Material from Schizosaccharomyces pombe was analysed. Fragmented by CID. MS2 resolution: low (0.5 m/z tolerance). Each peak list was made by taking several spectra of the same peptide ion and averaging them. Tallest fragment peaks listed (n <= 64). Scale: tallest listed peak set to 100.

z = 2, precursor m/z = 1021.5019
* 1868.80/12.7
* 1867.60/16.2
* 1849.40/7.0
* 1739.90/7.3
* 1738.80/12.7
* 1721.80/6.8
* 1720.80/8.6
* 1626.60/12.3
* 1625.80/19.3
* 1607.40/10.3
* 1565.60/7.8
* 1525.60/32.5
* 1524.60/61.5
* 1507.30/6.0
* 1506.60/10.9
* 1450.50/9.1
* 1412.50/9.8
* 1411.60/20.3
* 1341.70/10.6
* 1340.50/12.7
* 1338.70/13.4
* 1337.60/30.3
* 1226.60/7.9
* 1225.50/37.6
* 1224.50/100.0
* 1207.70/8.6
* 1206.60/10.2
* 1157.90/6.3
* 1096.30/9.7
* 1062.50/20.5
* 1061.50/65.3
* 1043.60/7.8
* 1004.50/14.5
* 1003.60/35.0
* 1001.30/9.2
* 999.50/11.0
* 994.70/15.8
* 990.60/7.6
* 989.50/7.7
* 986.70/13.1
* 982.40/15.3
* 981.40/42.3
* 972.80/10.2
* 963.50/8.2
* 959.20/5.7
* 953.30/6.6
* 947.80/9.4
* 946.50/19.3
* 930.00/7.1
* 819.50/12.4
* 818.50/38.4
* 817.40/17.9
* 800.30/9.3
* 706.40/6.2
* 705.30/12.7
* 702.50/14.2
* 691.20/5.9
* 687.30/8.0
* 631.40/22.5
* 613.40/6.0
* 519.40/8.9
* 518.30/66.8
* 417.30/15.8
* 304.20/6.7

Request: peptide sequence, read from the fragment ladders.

The 2+ precursor at m/z 1021.5019 corresponds to a neutral mass of 2040.989 Da.

The y series goes from the C-terminus, and its starting value is water plus a proton (19.018):
y2 304.20: +285.18 = a gap that fits E + R, or V + W (order open)
y3 417.30: +113.10 = L/I
y4 518.30: +101.00 = T
y5 631.40: +113.10 = L/I
y6 702.50: +71.10 = A
y7 817.40: +114.90 = D
y8 946.50: +129.10 = E
y9 1061.50: +115.00 = D
y10 1224.50: +163.00 = Y
y11 1337.60: +113.10 = L/I
y12 1450.50: +112.90 = L/I
y13 1565.60: +115.10 = D
Mass difference, last y ion to MH+: 476.40 = residues not identified by this step

The b-ion series, read from the N-terminus, with a start of 1.007 (one proton):
b? 705.30: +704.29 = residues not identified by this step
b? 818.50: +113.20 = L/I
b? 981.40: +162.90 = Y
b? 1096.30: +114.90 = D
b? 1340.50: +244.20 = a gap that fits D + E, or F + P, or L/I + M, or M(+15.99) + P (order open)
b? 1411.60: +71.10 = A
b? 1524.60: +113.00 = L/I
b? 1625.80: +101.20 = T
b? 1738.80: +113.00 = L/I
Last b ion to whole peptide (MH+, less water): 285.19 = a gap that fits E + R, or V + W (order open)

Putting the steps together: <476.40>DLLYDEDALTL<285.18>. This is not a full sequence. I and L are not distinguished.

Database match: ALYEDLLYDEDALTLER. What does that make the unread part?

ALYE weighs 476.227, for the gap of 476.40.
ER weighs 285.144, for the gap of 285.18.
The whole peptide comes to 2040.989 Da, against 2040.989 measured.

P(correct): 99%
Assignments: y2 (304.20), y3 (417.30), y4 (518.30), y4 isotope (519.40), y5 (631.40), b6-H2O (687.30), y6 (702.50), b6 (705.30), b6 isotope (706.40), b7-H2O or y7-NH3 (800.30), y7 (817.40), b7 (818.50), b7 isotope (819.50), y8 (946.50), b8-H2O (963.50), b8 (981.40), b8 isotope (982.40), y9-H2O (1043.60), y9 (1061.50), y9 isotope (1062.50), b9 (1096.30), y10-H2O (1206.60), y10-H2O isotope (1207.70), y10 (1224.50), y11 (1337.60), y11 isotope (1338.70), b11 (1340.50), b11 isotope (1341.70), b12 (1411.60), b12 isotope (1412.50), y12 (1450.50), b13-H2O (1506.60), b13 (1524.60), b13 isotope (1525.60), y13 (1565.60), b14 (1625.80), b15-H2O (1720.80), b15-H2O isotope (1721.80), b15 (1738.80), b15 isotope (1739.90)